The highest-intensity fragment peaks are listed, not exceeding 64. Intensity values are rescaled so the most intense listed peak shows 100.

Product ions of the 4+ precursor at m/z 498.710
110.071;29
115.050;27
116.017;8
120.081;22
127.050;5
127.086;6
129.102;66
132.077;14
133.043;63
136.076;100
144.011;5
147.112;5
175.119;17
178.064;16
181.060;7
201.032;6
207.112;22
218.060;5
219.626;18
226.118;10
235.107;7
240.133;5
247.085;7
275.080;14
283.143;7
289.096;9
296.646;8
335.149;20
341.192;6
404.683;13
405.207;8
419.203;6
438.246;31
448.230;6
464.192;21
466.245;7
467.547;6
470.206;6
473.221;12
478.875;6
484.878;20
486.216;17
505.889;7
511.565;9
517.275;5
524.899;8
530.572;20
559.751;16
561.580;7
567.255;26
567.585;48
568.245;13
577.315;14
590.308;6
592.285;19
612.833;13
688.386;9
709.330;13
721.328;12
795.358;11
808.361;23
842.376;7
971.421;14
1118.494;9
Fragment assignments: 175.119 -> y1, 335.149 -> y2, 464.192 -> y3, 592.285 -> y4, 296.646 -> y4^2+, 721.328 -> y5, 808.361 -> y6, 404.683 -> y6^2+, 971.421 -> y7, 486.216 -> y7^2+, 1118.494 -> y8, 559.751 -> y8^2+, 709.330 -> y11^2+, 473.221 -> y11^3+, 511.565 -> y12^3+, 795.358 -> y13^2+, 530.572 -> y13^3+, 470.206 -> y15^4+, 115.050 -> b2, 275.080 -> b3, 247.085 -> a3, 218.060 -> internal-GC(+57.02), 289.096 -> internal-C(+57.02)Q, 120.081 -> Imm-F, 133.043 -> Imm-C(cam), 136.076 -> Imm-Y
Putative peptide: GGC(+57.02)QGN(+0.98)GNKFYSEKEC(+57.02)R (prob. 0.85); or another sequence or form (prob. 0.15)
PTMs: carbamidomethylation on C3, deamidation on N6 and carbamidomethylation on C16
Chemical formula: C80H122N26O30S2
Theoretical neutral mass: 1990.8262 Da
Cleavages seen: 13 of 16
From protein: Protein AMBP (AMBP, P02760)
Protein positions: 318-334
Species: Homo sapiens
Observed mass: 1990.811 Da
Order not shown by the fragments: G7-K9

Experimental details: The biological source of the sample is Homo sapiens. The sample: material: urine; clinical group: healthy; extract: protein fraction (ultrafiltration retentate, digested); fraction: fraction 7-9; method: LC-MS/MS, Q Exactive. Method used for fragmentation: HCD.